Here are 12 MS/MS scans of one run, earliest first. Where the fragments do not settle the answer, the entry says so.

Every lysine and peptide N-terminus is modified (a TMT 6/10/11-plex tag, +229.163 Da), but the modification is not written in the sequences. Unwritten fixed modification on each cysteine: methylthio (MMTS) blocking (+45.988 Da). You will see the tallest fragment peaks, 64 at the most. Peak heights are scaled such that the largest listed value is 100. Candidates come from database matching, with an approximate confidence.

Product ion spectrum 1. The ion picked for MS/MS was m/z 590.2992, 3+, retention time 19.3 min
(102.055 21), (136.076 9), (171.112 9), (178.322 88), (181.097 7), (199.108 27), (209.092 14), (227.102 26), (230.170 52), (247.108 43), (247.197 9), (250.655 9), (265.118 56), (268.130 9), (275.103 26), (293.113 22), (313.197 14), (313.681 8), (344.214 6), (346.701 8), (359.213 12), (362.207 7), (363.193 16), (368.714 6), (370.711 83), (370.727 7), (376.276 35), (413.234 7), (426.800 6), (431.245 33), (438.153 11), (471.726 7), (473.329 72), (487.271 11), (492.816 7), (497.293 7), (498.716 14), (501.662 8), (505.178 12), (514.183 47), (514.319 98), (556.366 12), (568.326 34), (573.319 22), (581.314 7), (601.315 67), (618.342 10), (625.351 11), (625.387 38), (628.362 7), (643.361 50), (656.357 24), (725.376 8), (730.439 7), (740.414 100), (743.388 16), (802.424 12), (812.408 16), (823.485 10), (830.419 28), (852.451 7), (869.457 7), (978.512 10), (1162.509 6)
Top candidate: NSPQSSPTST[Phospho]PK - strong; else NSPQSSPTS[Phospho]TPK - very weak
Localization is not certain.
Identified fragments for the leading candidate:
y2 473.329
tag ion 230.170
y1 376.276
b2 431.245
b6 830.419
b4 656.357
b5 743.388
b6-18 812.408
y3-98 556.366
a6 802.424
b5-18 725.376
a4 628.362
b2-18 413.234
b1 344.214

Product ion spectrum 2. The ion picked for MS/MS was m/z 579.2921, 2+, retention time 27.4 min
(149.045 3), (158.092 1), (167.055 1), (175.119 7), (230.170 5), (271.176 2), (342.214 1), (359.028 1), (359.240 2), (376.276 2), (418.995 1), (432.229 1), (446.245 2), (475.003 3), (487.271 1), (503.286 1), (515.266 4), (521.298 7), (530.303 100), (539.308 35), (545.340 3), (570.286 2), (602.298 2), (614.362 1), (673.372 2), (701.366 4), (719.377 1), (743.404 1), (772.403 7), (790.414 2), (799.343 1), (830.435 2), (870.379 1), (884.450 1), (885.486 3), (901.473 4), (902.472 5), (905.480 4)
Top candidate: SES[Phospho]SVALR - strong
Identified fragments:
parent-98(2+) 530.303
y1 175.119
b6-98 772.403
tag ion 230.170
b5-98 701.366
b3-98 515.266
y5 545.340
b7-98 885.486
b4-98 602.298
y3 359.240
y2-17 271.176
parent-18(2+) 570.286
b2 446.245
b6 870.379
y6-98 614.362
y1-17 158.092
y3-17 342.214
y7-98 743.404
b5 799.343

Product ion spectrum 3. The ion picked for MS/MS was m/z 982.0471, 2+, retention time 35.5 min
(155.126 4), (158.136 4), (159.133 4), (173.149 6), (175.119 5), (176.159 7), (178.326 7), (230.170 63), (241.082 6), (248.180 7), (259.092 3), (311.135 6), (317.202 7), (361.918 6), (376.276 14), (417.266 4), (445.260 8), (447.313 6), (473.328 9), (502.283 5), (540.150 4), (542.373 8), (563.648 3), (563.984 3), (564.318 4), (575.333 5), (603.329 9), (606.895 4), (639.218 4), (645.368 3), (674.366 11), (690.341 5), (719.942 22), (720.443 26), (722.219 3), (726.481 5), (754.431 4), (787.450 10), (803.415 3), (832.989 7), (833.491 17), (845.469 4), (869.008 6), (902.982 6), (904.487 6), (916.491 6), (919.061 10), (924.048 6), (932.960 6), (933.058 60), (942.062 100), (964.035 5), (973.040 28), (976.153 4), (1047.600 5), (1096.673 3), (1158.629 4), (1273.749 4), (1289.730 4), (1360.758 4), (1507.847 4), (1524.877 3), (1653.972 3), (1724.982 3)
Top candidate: SQGTALEKY[Phospho]AK - very strong
Identified fragments:
tag ion 230.170
parent-98(2+) 933.058
parent-18(2+) 973.040
y1 376.276
b5 674.366
b6 787.450
b4 603.329
b2 445.260
b1 317.202
y2 447.313
b7 916.491
a4 575.333
y3 690.341
y4 1047.600
b3 502.283
b8 1273.749
a2 417.266
y6 1289.730
y5-18 1158.629
y7 1360.758
y6(2+) 645.368

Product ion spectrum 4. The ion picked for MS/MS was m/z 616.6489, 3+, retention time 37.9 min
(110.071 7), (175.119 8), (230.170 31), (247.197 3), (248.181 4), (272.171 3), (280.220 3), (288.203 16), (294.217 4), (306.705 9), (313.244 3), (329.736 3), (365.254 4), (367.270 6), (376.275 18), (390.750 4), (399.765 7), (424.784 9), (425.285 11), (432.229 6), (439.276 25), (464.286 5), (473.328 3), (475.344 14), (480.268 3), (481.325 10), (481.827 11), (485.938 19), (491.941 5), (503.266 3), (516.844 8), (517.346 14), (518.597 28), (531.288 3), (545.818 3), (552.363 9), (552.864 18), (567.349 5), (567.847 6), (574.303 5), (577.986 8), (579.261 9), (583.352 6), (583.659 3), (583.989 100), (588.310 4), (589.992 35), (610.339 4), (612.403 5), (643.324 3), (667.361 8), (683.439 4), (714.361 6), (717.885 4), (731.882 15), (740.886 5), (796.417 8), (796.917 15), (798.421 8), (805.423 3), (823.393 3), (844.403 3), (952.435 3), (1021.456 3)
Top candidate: KAAS[Phospho]EYENEIR - very strong
Identified fragments:
parent-98(3+) 583.989
tag ion 230.170
y2 288.203
b9-98(2+) 731.882
y1 175.119
b8-98(2+) 667.361
b4-98(2+) 399.765
b5-98(2+) 464.286
b7-98(2+) 610.339
b1(2+) 294.217
b3(2+) 365.254
y8-98 1021.456
b2(2+) 329.736
y7 952.435
y4 531.288
b6-98(2+) 545.818
y6 823.393

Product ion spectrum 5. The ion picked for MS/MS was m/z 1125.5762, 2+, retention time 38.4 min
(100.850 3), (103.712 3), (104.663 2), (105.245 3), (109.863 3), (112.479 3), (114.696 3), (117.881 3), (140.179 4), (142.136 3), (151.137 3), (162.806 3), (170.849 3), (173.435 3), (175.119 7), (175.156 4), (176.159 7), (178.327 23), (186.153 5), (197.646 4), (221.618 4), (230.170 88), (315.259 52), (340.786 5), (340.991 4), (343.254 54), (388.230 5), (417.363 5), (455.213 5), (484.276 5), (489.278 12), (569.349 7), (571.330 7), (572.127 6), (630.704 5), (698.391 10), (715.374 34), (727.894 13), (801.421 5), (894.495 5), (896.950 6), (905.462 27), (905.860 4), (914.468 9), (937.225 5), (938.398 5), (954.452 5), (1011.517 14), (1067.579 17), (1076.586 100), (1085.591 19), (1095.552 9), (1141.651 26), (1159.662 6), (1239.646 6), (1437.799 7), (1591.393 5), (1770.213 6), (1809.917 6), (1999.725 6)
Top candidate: IPEEPTDKS[Phospho]PETVNR - very strong
Identified fragments:
parent-98(2+) 1076.586
tag ion 230.170
b1 343.254
a1 315.259
y6 715.374
y14-98(2+) 905.462
y8-98 1141.651
b7 1011.517
y11-98(2+) 727.894
y4 489.278
b4 698.391
b3 569.349
b9-98 1437.799
y1 175.119
y8-98(2+) 571.330
y14-98 1809.917
y3 388.230
y14(2+) 954.452

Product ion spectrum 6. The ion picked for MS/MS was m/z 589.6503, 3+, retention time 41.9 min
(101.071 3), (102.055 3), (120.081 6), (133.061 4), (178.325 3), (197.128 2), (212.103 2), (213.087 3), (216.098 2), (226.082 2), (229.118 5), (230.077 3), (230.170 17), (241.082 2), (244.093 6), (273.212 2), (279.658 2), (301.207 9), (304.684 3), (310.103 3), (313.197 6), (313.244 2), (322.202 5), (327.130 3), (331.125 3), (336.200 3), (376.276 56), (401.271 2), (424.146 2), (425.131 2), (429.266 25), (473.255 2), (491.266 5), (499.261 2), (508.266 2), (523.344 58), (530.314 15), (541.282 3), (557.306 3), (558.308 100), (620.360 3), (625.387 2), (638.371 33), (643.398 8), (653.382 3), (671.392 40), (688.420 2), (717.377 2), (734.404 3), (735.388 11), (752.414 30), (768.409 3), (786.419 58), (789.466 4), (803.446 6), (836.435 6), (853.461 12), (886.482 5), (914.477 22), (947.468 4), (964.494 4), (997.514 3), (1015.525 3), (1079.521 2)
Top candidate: AQEIDQTNDFK - very strong
Identified fragments:
b3 558.308
b5 786.419
y2 523.344
y1 376.276
b4 671.392
y3 638.371
y4 752.414
b2 429.266
b6 914.477
tag ion 230.170
a3 530.314
y5 853.461
y4-17 735.388
b1 301.207
a4 643.398
internal DQ 244.093
y5-17 836.435
F immonium 120.081
y6(2+) 491.266
a6 886.482
internal ID 229.118
y6-17 964.494
Q immonium 101.071
b4-18 653.382
E immonium 102.055
y3-18 620.360
internal TND 331.125
b3-17 541.282
b7 1015.525
y4-18 734.404
internal ND 230.077
b7-18 997.514
b5-18 768.409
internal TN 216.098
a2 401.271
a1 273.212
y7-17 1079.521

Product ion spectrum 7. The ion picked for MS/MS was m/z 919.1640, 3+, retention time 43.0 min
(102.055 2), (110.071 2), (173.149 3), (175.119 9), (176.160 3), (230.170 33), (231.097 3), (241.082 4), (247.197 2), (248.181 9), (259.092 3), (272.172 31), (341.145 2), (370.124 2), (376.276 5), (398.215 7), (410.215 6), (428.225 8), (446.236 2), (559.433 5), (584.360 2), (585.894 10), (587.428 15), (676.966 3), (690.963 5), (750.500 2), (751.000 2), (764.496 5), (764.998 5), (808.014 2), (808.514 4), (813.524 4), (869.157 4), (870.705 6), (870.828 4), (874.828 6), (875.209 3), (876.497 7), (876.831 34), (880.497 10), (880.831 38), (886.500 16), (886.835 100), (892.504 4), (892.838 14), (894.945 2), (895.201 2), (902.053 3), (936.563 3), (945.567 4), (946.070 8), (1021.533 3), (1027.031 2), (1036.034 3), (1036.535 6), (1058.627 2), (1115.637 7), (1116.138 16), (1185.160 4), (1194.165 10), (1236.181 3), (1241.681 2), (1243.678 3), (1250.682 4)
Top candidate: KPEKPLFSSTSPQDSS[Phospho]PR - moderate; else KPEKPLFSSTS[Phospho]PQDSSPR - very weak; else KPEKPLFSSTSPQDS[Phospho]SPR - very weak
Localization is not certain.
Identified fragments for the leading candidate:
tag ion 230.170
y2 272.172
parent-98(3+) 886.500
b14(2+) isotope 1116.138
b1 587.428
b4(2+) 585.894
y1 175.119
y4-98 428.225
b14(2+) 1115.637
y17-98(2+) isotope 1036.535
b6(2+) 690.963
a1 559.433
b7(2+) isotope 764.998
b7(2+) 764.496
b3 813.524
b8(2+) isotope 808.514
b11(2+) 945.567
y17-98(2+) 1036.034
b11-18(2+) 936.563
b10(2+) 902.053
internal PQD 341.145
b8(2+) 808.014
internal PEK 584.360
E immonium 102.055

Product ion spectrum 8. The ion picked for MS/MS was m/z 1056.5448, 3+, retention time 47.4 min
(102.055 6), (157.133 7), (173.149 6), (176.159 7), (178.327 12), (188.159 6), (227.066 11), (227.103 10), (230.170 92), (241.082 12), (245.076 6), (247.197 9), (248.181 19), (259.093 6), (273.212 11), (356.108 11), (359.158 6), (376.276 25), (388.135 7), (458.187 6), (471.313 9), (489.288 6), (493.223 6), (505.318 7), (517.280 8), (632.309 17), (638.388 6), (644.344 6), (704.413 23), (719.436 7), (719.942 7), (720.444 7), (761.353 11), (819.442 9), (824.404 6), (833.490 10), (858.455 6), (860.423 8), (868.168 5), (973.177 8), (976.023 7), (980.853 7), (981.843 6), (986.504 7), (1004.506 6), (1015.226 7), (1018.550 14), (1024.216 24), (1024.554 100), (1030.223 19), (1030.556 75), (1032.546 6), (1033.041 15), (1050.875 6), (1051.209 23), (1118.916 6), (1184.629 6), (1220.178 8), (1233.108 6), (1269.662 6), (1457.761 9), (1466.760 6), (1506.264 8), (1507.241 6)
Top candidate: GTEDEVEKY[Phospho]SESVKDAQEK - weak; else GTEDEVEKYSES[Phospho]VKDAQEK - very weak; else GTEDEVEKYS[Phospho]ESVKDAQEK - very weak
Localization is not certain.
Identified fragments for the leading candidate:
tag ion 230.170
y1 376.276
y4 704.413
b4 632.309
b5 761.353
y5 819.442
b3 517.280
b6 860.423
y2 505.318
a3 489.288
parent-17(3+) 1050.875
y7(2+) 638.388
E immonium 102.055

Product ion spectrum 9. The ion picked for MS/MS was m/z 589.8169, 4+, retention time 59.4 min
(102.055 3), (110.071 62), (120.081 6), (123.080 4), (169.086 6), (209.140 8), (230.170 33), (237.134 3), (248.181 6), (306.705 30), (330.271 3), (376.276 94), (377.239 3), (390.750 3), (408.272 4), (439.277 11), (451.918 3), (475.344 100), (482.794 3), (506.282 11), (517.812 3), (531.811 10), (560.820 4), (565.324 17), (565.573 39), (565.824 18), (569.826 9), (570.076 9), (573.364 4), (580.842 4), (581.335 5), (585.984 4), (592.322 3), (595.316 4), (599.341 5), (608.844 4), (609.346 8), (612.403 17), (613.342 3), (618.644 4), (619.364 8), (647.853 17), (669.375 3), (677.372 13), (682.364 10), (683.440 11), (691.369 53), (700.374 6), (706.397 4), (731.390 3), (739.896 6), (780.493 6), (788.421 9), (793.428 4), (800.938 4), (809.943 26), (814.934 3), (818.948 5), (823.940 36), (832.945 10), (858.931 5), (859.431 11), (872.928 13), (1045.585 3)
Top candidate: FELSSLRYS[Phospho]SPPAHVK - strong; else FELSSLRYSS[Phospho]PPAHVK - very weak
Localization is not certain.
Identified fragments for the leading candidate:
y2 475.344
y1 376.276
H immonium 110.071
b10-98(2+) 691.369
parent-98(4+) isotope 565.573
b13-98(2+) 823.940
tag ion 230.170
y3(2+) 306.705
parent-98(4+) 2nd isotope 565.824
parent-98(4+) 565.324
b9-98(2+) 647.853
y3 612.403
b13(2+) 872.928
y6(2+) 439.277
b2 506.282
y4 683.440
b7(2+) 531.811
b12-98(2+) 788.421
b3 619.364
internal HV-28 209.140
b11-98(2+) 739.896
F immonium 120.081
y5 780.493
b4 706.397
b5 793.428
b1 377.239
internal HV 237.134
b8(2+) 613.342
y5(2+) 390.750
E immonium 102.055
y7(2+) 482.794
b7-17 1045.585

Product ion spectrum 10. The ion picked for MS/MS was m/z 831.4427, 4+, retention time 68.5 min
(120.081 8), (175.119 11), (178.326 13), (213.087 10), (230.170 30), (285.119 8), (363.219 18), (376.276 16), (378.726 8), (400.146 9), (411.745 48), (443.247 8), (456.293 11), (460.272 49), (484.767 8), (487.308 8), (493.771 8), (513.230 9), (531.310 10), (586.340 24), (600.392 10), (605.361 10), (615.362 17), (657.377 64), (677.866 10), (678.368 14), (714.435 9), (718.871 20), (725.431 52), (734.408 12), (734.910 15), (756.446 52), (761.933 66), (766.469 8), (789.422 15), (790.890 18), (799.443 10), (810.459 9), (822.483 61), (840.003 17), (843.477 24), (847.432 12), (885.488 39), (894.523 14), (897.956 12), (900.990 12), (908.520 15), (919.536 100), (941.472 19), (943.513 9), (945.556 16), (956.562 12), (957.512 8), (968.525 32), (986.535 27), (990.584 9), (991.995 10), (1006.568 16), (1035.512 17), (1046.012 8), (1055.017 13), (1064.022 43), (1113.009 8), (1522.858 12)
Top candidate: LSGINEIPRPFS[Phospho]PPVTSNTSPPPTAPLAR - very strong
Identified fragments:
y9 919.536
b12-98(2+) 761.933
y8 822.483
y7 725.431
y9(2+) 460.272
y8(2+) 411.745
tag ion 230.170
b6 843.477
y7(2+) 363.219
y10 1006.568
b15-98(2+) 908.520
b7 956.562
b12-98 1522.858
y4 456.293
y1 175.119
b9(2+) 605.361
b4 600.392
b5 714.435
b13-98(2+) 810.459
F immonium 120.081
b15(2+) 957.512
b3 487.308

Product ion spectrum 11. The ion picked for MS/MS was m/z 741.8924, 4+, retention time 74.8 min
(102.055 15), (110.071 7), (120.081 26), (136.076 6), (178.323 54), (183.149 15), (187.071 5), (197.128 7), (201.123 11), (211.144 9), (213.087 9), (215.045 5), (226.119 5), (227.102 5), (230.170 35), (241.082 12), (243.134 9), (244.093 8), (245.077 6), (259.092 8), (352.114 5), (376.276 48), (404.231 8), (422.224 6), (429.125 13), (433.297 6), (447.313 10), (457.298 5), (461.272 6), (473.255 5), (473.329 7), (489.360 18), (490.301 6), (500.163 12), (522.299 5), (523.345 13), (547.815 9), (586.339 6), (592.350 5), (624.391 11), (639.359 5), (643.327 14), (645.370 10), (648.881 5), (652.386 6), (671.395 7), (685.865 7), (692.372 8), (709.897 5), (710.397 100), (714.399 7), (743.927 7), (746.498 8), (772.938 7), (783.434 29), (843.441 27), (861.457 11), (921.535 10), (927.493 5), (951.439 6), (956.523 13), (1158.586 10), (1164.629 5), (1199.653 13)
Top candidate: DQST[Phospho]PIIEVEGPLLSDTHVTFK - moderate; else DQS[Phospho]TPIIEVEGPLLSDTHVTFK - very weak
Localization is not certain.
Identified fragments for the leading candidate:
y1 376.276
tag ion 230.170
F immonium 120.081
E immonium 102.055
b4-98 643.327
y2 523.345
y3 624.391
y11(2+) 743.927
H immonium 110.071
b6 951.439
b2 473.255

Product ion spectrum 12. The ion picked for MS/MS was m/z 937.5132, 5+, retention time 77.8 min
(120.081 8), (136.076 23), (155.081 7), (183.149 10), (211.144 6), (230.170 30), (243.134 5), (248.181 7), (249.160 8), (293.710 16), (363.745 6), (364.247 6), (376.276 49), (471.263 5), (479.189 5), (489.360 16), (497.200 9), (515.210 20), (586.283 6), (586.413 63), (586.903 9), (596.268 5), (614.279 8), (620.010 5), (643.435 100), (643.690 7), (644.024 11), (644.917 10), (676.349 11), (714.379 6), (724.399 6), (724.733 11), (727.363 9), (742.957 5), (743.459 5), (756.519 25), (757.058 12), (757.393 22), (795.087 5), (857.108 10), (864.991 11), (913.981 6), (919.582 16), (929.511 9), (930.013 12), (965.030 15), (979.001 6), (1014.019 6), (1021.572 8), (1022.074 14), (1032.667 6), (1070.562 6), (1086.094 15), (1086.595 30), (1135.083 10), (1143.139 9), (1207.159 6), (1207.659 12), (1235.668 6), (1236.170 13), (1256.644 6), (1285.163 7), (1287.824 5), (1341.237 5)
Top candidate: KKLDDQS[Phospho]EDEALELEGPLIM[Oxidation]PGSGTDVLYIGPLK - strong
Identified fragments:
y4 643.435
y3 586.413
y1 376.276
tag ion 230.170
b13-98(2+) isotope 1086.595
y5 756.519
Y immonium 136.076
b13(3+) isotope 757.393
internal PGSGTD 515.210
y2 489.360
y6 919.582
y3(2+) 293.710
b11-98(2+) 965.030
b13-98(2+) 1086.094
b12-98(2+) isotope 1022.074
b16-98(2+) isotope 1236.170
b10-98(2+) isotope 930.013
b15-98(2+) isotope 1207.659
b13(3+) 757.058
b11(3+) 676.349
b9-98(2+) 864.991
internal PL-28 183.149
b13(2+) 1135.083
b4(2+) 586.903
b10-98(2+) 929.511
b12-98(2+) 1021.572
internal GP 155.081
b9(2+) 913.981
b11(2+) 1014.019
b16-98(2+) 1235.668
b12(2+) 1070.562
internal PL 211.144
y7 1032.667
b15-98(2+) 1207.159
b7-98(2+) isotope 743.459
b5 1287.824
internal LE 243.134
internal PLIM[Oxidation] 471.263
b7-98(2+) 742.957

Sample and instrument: Taxonomy: Mus musculus. The sample: strain: C57BL/6J; material: quadriceps muscle; extract: TiO2 phosphopeptide enrichment (acetyl-lysine flow-through); sex: male; mixed groups: young, aged, aged + Corylin, pooled reference. Proteins were proteolysed with trypsin. Which instrument? Orbitrap Fusion Lumos.